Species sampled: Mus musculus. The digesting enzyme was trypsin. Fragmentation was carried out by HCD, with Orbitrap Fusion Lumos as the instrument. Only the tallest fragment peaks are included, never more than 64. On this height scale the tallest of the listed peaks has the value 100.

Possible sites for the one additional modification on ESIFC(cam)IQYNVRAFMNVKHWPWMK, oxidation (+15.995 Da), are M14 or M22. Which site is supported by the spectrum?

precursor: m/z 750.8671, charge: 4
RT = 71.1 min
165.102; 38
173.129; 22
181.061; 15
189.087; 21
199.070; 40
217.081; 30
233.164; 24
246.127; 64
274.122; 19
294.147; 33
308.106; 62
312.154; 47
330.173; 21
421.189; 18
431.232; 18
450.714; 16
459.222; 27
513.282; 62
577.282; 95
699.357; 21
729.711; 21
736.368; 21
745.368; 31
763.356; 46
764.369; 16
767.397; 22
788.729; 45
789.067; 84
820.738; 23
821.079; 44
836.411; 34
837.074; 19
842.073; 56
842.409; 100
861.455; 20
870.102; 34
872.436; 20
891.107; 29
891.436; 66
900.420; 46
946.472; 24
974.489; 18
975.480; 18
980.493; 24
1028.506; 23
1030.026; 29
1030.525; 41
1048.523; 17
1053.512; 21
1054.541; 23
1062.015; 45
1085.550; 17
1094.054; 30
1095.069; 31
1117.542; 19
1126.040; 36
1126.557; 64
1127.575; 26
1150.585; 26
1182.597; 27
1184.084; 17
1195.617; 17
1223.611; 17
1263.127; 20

The modified residue is M22: ESIFC(cam)IQYNVRAFMNVKHWPWM(ox)K. Placement on M22 fits y4 at 577.282, y5 at 763.356 and y6 at 900.420; placement on M14 does not.

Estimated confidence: 99%
Ion assignments: 294.147 -> y2 | 577.282 -> y4 | 763.356 -> y5 | 900.420 -> y6 | 450.714 -> y6^2 | 1028.506 -> y7 | 1127.575 -> y8 | 980.493 -> y15^2 | 1062.015 -> y16^2 | 1126.040 -> y17^2 | 1182.597 -> y18^2 | 788.729 -> y18^3 | 842.073 -> y19^3 | 891.107 -> y20^3 | 217.081 -> b2 | 513.282 -> y4-CH4SO | 699.357 -> y5-CH4SO | 1030.026 -> y16-CH4SO^2 | 1053.512 -> y16-NH3^2 | 1094.054 -> y17-CH4SO^2 | 1117.542 -> y17-NH3^2 | 199.070 -> b2-H2O | 312.154 -> b3-H2O | 459.222 -> b4-H2O | 189.087 -> a2 | 421.189 -> int. IFC(cam) | 789.067 -> y18^3 13C | 842.409 -> y19^3 13C | 891.436 -> y20^3 13C | 1030.525 -> y16-CH4SO^2 13C